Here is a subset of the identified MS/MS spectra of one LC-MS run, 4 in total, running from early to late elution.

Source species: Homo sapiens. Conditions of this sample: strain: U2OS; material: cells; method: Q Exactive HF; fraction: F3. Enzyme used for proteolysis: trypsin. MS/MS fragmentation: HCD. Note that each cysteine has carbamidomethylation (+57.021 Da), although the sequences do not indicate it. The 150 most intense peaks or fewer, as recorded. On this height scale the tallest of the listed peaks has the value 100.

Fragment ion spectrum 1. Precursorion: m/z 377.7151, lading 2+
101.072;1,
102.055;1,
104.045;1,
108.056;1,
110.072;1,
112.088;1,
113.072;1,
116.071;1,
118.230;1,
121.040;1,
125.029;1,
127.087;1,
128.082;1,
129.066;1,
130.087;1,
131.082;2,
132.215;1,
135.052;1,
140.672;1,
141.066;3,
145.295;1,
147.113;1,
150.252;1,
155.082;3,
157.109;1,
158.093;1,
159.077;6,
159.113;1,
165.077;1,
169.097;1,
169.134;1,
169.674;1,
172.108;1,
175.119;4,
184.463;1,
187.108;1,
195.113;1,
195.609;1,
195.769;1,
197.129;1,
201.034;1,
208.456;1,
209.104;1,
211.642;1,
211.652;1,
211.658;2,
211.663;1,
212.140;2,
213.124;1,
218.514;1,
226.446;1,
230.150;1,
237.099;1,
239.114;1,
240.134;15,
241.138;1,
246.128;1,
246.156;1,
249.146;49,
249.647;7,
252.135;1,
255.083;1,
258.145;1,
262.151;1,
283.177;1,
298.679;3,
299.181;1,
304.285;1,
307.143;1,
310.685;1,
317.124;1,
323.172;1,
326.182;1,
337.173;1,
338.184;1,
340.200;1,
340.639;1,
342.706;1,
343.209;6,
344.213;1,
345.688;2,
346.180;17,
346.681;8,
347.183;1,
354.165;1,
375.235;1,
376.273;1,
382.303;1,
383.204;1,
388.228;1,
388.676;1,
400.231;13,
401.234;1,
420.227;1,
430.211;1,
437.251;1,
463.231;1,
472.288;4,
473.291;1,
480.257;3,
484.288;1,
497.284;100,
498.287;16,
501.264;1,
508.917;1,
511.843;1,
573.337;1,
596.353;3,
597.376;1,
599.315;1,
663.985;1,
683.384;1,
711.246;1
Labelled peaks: 497.284 (y5) | 249.146 (y5(2+)) | 498.287 (y5+i) | 240.134 (b3-H2O) | 400.231 (y4) | 249.647 (y5(2+)+i) | 159.077 (b2) | 343.209 (y3) | 175.119 (y1) | 480.257 (y5-NH3) | 141.066 (b2-H2O) | 155.082 (PG internal) | 596.353 (y6) | 298.679 (y6(2+)) | 131.082 (a2) | 323.172 (PGPA internal) | 683.384 (y7) | 326.182 (y3-NH3) | 159.113 (SV-CO internal) | 127.087 (PG-CO internal) | 169.097 (PA internal) | 383.204 (y4-NH3) | 158.093 (y1-NH3) | 401.234 (y4+i) | 241.138 (b3-H2O+i) | 344.213 (y3+i) | 258.145 (b3) | 112.088 (Imm-R-NH3) | 169.134 (VP-CO internal) | 230.150 (a3) | 299.181 (y6(2+)+i) | 246.156 (y2) | 197.129 (VP internal) | 187.108 (SV internal) | 157.109 (y1-H2O) | 252.135 (PGP internal)
Match: ASVPGPAR
How sure: very strong
Next best: none in contention
Explained intensity: 79%; Backbone bonds with an ion: 7 of 7; Protein's organism: Homo sapiens

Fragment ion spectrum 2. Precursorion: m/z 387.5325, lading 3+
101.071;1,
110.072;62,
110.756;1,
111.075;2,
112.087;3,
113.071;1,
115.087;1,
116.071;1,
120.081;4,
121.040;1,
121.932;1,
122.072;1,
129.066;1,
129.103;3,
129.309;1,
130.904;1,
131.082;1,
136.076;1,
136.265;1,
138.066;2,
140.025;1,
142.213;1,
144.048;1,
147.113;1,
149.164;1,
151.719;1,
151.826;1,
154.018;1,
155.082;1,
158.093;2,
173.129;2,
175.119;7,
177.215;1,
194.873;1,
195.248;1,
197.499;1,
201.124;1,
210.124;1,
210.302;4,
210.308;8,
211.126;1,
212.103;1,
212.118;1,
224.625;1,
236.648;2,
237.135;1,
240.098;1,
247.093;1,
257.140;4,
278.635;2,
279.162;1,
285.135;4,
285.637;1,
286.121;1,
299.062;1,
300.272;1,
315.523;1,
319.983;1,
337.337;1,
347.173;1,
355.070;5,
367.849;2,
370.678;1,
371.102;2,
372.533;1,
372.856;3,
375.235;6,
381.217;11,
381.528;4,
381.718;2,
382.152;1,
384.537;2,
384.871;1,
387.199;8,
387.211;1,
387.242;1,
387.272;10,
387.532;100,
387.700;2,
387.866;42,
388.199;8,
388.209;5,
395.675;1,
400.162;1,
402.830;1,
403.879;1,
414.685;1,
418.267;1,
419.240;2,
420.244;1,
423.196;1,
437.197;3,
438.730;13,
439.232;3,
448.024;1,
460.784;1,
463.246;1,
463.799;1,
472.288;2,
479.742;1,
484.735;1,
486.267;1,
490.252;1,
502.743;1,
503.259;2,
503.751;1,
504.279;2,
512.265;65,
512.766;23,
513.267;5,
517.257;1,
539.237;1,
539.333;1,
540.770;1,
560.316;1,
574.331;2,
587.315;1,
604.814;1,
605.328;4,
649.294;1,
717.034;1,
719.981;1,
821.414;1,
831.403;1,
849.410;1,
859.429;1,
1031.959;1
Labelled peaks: 387.532 (precursor(3+)) | 512.265 (y8(2+)) | 110.072 (Imm-H) | 387.866 (precursor(3+)+i) | 512.766 (y8(2+)+i) | 438.730 (y7(2+)) | 381.217 (y6(2+)) | 388.199 (precursor(3+)+2i) | 387.199 (RTE internal) | 175.119 (y1) | 375.235 (y3) | 513.267 (y8(2+)+2i) | 381.528 (precursor-H2O(3+)) | 120.081 (Imm-F) | 605.328 (y5) | 285.135 (b2) | 257.140 (a2) | 437.197 (b7(2+)) | 439.232 (y7(2+)+i) | 112.087 (Imm-R-NH3) | 158.093 (y1-NH3) | 504.279 (y4) | 173.129 (SL-CO internal) | 381.718 (y6(2+)+i) | 278.635 (b4(2+)) | 503.259 (y8-H2O(2+)) | 111.075 (Imm-H+i) | 486.267 (y4-H2O) | 859.429 (y7-NH3) | 503.751 (y8-NH3(2+)) | 382.152 (b3-H2O) | 400.162 (b3) | 201.124 (SL internal) | 587.315 (y5-H2O) | 539.237 (b4-NH3) | 484.735 (b8-H2O(2+))
Match: HFN(deam)RTESLR
How sure: very strong
Next best: none in contention
Explained intensity: 80%; Backbone bonds with an ion: 8 of 8; Protein's organism: Homo sapiens

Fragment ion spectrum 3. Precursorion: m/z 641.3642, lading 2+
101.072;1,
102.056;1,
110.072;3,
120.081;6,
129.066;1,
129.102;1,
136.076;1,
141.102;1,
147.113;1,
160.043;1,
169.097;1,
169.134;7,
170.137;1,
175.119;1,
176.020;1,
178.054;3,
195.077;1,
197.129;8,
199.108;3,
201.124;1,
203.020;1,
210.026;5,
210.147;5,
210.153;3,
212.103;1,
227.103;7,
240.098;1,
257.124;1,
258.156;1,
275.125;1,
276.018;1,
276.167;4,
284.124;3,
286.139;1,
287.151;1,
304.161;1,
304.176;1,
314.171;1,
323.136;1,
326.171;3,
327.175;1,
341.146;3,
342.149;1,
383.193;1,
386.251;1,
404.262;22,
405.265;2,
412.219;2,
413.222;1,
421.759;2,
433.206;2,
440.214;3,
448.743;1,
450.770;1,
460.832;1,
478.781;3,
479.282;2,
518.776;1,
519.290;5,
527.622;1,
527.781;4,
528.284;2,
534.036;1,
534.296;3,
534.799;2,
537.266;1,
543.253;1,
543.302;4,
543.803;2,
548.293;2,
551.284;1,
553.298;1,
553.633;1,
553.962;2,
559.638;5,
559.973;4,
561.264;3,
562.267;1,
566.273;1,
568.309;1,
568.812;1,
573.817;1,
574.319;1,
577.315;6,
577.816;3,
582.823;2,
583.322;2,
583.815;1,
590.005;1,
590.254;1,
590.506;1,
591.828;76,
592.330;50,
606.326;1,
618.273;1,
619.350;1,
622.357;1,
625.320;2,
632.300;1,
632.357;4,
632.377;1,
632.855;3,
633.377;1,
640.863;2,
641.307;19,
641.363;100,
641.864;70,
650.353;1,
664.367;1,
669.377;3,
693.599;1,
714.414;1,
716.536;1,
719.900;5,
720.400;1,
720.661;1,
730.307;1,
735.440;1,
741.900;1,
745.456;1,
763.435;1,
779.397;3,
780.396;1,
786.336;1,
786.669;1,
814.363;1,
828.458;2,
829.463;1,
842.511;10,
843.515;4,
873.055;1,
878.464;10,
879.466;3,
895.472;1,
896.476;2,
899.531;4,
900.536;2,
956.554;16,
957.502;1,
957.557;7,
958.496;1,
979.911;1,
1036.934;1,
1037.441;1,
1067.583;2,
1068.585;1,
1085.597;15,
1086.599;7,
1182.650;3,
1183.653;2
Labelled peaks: 641.363 (precursor(2+)) | 591.828 (y11(2+)) | 641.864 (precursor(2+)+i) | 592.330 (y11(2+)+i) | 404.262 (y3) | 956.554 (y9) | 1085.597 (y10) | 842.511 (y7) | 878.464 (b9) | 197.129 (b2) | 1086.599 (y10+i) | 227.103 (PE internal) | 957.557 (y9+i) | 169.134 (a2) | 519.290 (y4) | 899.531 (y8) | 543.302 (y10(2+)) | 843.515 (y7+i) | 632.357 (precursor-H2O(2+)) | 284.124 (PEG internal) | 326.171 (b3) | 341.146 (PEGG internal) | 879.466 (b9+i) | 1182.650 (y11) | 534.296 (y10-H2O(2+)) | 440.214 (b5) | 632.855 (precursor-H2O(2+)+i) | 199.108 (PE-CO internal) | 478.781 (y9(2+)) | 582.823 (y11-H2O(2+)) | 900.536 (y8+i) | 412.219 (a5) | 1183.653 (y11+i) | 405.265 (y3+i) | 543.803 (y10(2+)+i) | 583.322 (y11-H2O(2+)+i) | 421.759 (y7(2+)) | 1067.583 (y10-H2O) | 479.282 (y9(2+)+i) | 534.799 (y10-H2O(2+)+i) | 568.309 (b11(2+)) | 129.102 (y1-H2O) | 383.193 (b4) | 763.435 (b8) | 632.377 (y5) | 102.056 (Imm-E) | 1068.585 (y10-H2O+i) | 212.103 (GGP internal) | 633.377 (y5+i) | 650.353 (b7) | 551.284 (PEGGPL internal) | 147.113 (y1) | 568.812 (b11(2+)+i) | 735.440 (a8) | 258.156 (TR internal) | 413.222 (a5+i) | 622.357 (a7) | 327.175 (b3+i) | 342.149 (PEGG internal+i) | 745.456 (y6) | 537.266 (b6) | 386.251 (y3-H2O) | 170.137 (a2+i)
Match: VPEGGPLLDTRK
How sure: very strong
Next best: none in contention
Explained intensity: 78%; Backbone bonds with an ion: 10 of 11; Protein's organism: Homo sapiens

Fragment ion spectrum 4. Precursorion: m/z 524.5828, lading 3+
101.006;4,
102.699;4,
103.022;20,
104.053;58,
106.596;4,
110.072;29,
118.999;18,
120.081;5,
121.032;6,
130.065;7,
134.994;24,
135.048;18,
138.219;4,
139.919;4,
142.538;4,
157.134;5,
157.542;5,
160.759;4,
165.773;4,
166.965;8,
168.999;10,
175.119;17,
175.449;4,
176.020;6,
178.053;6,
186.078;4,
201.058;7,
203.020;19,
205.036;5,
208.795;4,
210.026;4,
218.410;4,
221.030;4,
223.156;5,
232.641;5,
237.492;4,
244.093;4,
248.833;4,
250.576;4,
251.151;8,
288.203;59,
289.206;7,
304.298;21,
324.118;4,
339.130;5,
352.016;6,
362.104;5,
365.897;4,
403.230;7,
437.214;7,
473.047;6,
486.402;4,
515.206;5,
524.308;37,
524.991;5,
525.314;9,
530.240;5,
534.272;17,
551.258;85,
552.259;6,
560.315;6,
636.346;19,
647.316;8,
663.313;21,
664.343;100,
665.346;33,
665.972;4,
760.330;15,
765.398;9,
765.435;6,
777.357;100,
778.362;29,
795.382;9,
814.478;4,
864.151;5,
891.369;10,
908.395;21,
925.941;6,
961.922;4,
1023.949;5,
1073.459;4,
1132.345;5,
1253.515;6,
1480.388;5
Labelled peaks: 777.357 (y6) | 664.343 (b6) | 551.258 (b5) | 288.203 (y2) | 104.053 (Imm-M) | 665.346 (b6+i) | 778.362 (y6+i) | 110.072 (Imm-H) | 663.313 (y5) | 908.395 (y7) | 636.346 (a6) | 175.119 (y1) | 534.272 (y4) | 760.330 (y6-NH3) | 891.369 (y7-NH3) | 795.382 (b7) | 251.151 (b2) | 647.316 (b6-NH3) | 289.206 (y2+i) | 437.214 (b4) | 403.230 (y3) | 552.259 (b5+i) | 223.156 (a2) | 244.093 (EN internal)
Match: HIGENLMNEMDIR
How sure: very strong
Next best: none in contention
Explained intensity: 61%; Backbone bonds with an ion: 10 of 12; Protein's organism: Homo sapiens